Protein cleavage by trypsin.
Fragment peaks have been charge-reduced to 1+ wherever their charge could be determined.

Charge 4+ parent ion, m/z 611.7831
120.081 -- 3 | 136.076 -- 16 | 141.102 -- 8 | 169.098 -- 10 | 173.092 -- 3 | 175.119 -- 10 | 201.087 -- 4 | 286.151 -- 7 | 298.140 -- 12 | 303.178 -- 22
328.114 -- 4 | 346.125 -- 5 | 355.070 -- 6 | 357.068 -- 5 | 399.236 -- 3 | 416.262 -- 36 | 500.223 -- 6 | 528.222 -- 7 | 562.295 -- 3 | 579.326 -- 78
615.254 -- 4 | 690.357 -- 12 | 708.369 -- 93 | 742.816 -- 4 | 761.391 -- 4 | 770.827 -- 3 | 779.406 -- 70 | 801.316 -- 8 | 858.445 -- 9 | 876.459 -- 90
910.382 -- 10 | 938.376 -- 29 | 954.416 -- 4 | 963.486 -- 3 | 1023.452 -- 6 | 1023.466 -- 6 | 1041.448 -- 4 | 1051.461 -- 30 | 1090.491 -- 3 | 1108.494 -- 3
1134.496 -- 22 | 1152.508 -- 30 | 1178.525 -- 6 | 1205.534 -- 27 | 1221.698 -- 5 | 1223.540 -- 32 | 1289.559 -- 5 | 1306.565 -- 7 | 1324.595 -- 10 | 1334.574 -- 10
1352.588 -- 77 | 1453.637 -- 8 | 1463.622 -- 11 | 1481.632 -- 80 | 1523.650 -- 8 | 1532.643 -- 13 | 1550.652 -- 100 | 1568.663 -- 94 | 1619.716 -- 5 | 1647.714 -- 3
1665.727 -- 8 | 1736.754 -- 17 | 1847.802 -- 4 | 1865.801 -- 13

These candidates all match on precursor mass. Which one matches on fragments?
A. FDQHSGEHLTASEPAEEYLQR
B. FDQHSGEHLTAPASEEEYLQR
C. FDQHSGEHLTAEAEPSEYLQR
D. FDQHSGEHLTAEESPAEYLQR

(D)
A count of matched b and y ions gives 14 for A, 14 for B, 15 for C and 21 for D.

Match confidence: 99%
Ion assignments: y1 at 175.119, y2 at 303.178, y3 at 416.262, y4 at 579.326, y5 at 708.369, y6 at 779.406, y7 at 876.459, y8 at 963.486, b4 at 528.222, b5 at 615.254, b7 at 801.316, b8 at 938.376, b9 at 1051.461, b10 at 1152.508, b11 at 1223.540, b12 at 1352.588, b13 at 1481.632, b14 at 1568.663, b15 at 1665.727, b16 at 1736.754, b17 at 1865.801, y2-NH3 at 286.151, y3-NH3 at 399.236, y4-NH3 at 562.295, y5-H2O at 690.357, y6-H2O at 761.391, y7-H2O at 858.445, b10-H2O at 1134.496, b11-H2O at 1205.534, b12-H2O at 1334.574, b13-H2O at 1463.622, b14-H2O at 1550.652, b15-H2O at 1647.714, a4 at 500.223, a8 at 910.382, a9 at 1023.466, a12 at 1324.595, a13 at 1453.637, int PA-CO at 141.102, int PA at 169.098, int TA at 173.092, int AE at 201.087, int PAE at 298.140, int EES-H2O at 328.114, int EES at 346.125, immonium F at 120.081, immonium Y at 136.076